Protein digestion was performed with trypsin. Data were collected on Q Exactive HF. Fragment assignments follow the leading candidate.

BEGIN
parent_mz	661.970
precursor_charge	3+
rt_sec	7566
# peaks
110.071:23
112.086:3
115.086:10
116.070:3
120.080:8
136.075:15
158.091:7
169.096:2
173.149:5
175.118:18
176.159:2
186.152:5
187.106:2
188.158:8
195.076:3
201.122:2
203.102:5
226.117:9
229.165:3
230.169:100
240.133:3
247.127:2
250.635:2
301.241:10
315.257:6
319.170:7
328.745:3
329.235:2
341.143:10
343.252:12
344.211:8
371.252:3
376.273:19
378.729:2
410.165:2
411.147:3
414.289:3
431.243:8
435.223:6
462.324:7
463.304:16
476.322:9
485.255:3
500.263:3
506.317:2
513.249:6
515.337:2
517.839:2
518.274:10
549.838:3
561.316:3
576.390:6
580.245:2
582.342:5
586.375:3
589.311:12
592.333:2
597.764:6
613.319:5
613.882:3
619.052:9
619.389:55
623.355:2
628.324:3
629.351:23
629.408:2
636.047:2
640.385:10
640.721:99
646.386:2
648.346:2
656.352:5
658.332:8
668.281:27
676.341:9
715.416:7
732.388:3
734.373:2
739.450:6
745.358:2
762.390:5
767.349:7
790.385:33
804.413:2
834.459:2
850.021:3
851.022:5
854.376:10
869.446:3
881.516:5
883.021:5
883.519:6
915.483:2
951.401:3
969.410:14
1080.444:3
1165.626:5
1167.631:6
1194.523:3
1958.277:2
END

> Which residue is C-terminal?
R, that is, arginine.

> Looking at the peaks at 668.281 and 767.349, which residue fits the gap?
The two peaks differ by 99.068; this matches valine (V), residue mass 99.068.

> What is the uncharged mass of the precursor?
Subtract 1.00728 from the m/z and multiply the result by 3: 1982.888 Da.

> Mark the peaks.
Imm-R-NH3 at 112.086, y1-NH3 at 158.091, y1 at 175.118, tag ion at 230.169, int(PQD) at 341.143, b1 at 344.211, y3 at 411.147, b2 at 431.243, b3-H2O at 500.263, b3 at 518.274, a4 at 561.316, b4 at 589.311, y11 2+ at 597.764, a5 at 648.346, b5-H2O at 658.332, y6 at 668.281, b5 at 676.341, a6 at 762.390, y7 at 767.349, b6 at 790.385, y8 at 854.376, y9-H2O at 951.401, y9 at 969.410, y10-NH3 at 1080.444, y11 at 1194.523

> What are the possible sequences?
[TMT6plex]-NSSASNPQDSVGSLC[Methylthio]SR
Posterior probability: 0.99
Next best: none close